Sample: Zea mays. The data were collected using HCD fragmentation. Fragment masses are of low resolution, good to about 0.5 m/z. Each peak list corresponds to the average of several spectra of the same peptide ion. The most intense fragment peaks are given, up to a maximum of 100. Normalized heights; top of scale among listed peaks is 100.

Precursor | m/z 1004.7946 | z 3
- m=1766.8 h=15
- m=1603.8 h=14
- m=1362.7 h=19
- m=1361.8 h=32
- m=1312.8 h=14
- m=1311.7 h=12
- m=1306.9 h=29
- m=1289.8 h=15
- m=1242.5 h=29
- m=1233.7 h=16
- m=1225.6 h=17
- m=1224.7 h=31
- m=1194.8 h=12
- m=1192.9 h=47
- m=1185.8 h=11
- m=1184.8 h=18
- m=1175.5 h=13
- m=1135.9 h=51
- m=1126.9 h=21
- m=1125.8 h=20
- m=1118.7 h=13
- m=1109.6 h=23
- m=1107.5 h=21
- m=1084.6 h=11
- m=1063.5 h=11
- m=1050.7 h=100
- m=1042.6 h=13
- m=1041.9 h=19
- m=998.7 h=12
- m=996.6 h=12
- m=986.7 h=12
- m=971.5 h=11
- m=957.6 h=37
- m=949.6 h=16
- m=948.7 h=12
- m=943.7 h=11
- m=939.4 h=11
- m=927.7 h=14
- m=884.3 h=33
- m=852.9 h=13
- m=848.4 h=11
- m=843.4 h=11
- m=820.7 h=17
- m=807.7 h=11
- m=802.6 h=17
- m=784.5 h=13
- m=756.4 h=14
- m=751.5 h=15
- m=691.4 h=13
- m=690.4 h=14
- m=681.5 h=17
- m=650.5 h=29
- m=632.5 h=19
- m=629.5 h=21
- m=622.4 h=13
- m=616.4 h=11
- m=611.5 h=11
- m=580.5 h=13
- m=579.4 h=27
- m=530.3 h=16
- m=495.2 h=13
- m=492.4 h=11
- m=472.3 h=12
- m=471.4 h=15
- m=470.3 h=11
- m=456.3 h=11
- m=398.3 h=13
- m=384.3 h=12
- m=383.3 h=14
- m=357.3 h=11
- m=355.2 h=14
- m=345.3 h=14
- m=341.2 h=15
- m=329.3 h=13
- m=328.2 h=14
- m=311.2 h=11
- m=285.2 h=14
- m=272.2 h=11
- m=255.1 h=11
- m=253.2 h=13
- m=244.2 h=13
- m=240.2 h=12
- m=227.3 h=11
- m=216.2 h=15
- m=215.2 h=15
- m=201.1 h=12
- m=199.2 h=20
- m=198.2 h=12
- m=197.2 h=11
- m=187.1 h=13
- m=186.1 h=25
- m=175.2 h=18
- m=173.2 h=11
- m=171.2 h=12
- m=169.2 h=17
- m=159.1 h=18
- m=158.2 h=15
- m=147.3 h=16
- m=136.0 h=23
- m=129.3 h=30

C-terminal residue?
R = arginine.

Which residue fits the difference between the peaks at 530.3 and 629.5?
The residue mass of valine (V) is 99.1, which matches the gap of 99.2.

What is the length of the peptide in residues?
Residues: 26.

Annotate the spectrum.
y1 175.2; y4 492.4; y5 579.4; y6 650.5; y8 820.7; y9 949.6; y10 1109.6; y11 1224.7; y12 1361.8; y12²⁺ 681.5; y14 1603.8; y14²⁺ 802.6; y15 1766.8; y15²⁺ 884.3; y16²⁺ 957.6; y17²⁺ 1050.7; y19²⁺ 1135.9; y20²⁺ 1192.9; y21²⁺ 1242.5; y22²⁺ 1306.9; b2 186.1; b5 530.3; b6 629.5; y2-NH3 215.2; b2-NH3 169.2; b4-H2O 383.3; a2 or y1-NH3 158.2; imm. W 159.1; y5 isotope 580.5; y11 isotope 1225.6; y12 isotope 1362.7

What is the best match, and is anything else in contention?
NASQEVNGIWFYNQHDC(+57.02)EAVASLFGR - 98%

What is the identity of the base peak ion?
The ion observed at m/z 1050.7 is y17²⁺. It represents the last 17 residues (WFYNQHDCEAVASLFGR), charge 2+.

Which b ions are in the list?
b2, b5 and b6.

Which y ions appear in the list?
y1, y4, y5, y6, y8, y9, y10, y11, y12, y14, y15, y16, y17, y19, y20, y21 and y22.